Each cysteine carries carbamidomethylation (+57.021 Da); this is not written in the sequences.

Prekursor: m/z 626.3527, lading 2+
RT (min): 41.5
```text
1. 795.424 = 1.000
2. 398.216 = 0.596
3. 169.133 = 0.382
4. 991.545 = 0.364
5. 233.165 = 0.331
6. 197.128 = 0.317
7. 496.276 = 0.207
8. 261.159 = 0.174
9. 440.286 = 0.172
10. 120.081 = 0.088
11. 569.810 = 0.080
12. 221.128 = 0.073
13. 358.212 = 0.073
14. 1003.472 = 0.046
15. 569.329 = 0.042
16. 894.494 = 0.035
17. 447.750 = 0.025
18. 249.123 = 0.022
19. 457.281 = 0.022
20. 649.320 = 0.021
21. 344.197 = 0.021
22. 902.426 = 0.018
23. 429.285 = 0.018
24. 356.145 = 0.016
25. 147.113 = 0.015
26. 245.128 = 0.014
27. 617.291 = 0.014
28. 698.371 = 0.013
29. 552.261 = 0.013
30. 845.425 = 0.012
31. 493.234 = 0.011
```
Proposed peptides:
1. IFPVPEEPPVK - confident
PTMs: none
Chemical formula: C61H94N12O16
Calculated mass: 1250.6911 Da
Precursor mass error: -0.2 ppm
Stretches of unproven order: P8-V10
Fragment assignments:
```text
1. 795.424 = 1.000 <y(7)>
2. 398.216 = 0.596 <y(7)++>
3. 169.133 = 0.382 <int. PV-CO>
4. 991.545 = 0.364 <y(9)>
5. 233.165 = 0.331 <a(2)>
6. 197.128 = 0.317 <int. PV>
7. 496.276 = 0.207 <y(9)++>
8. 261.159 = 0.174 <b(2)>
9. 440.286 = 0.172 <y(4)>
10. 120.081 = 0.088 <F immonium>
11. 569.810 = 0.080 <y(10)++>
12. 221.128 = 0.073 <?>
13. 358.212 = 0.073 <b(3)>
14. 1003.472 = 0.046 <?>
15. 569.329 = 0.042 <y(5)>
16. 894.494 = 0.035 <y(8)>
17. 447.750 = 0.025 <y(8)++>
18. 249.123 = 0.022 <?>
19. 457.281 = 0.022 <b(4)>
20. 649.320 = 0.021 <int. PVPEEP>
21. 344.197 = 0.021 <int. FPV>
22. 902.426 = 0.018 <?>
23. 429.285 = 0.018 <a(4)>
24. 356.145 = 0.016 <int. PEE>
25. 147.113 = 0.015 <y(1)>
26. 245.128 = 0.014 <int. FP>
27. 617.291 = 0.014 <?>
28. 698.371 = 0.013 <y(6)>
29. 552.261 = 0.013 <?>
30. 845.425 = 0.012 <?>
31. 493.234 = 0.011 <?>
```

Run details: The sample: run type: standard. Which fragmentation method? HCD. These are synthetic peptides, not a digest.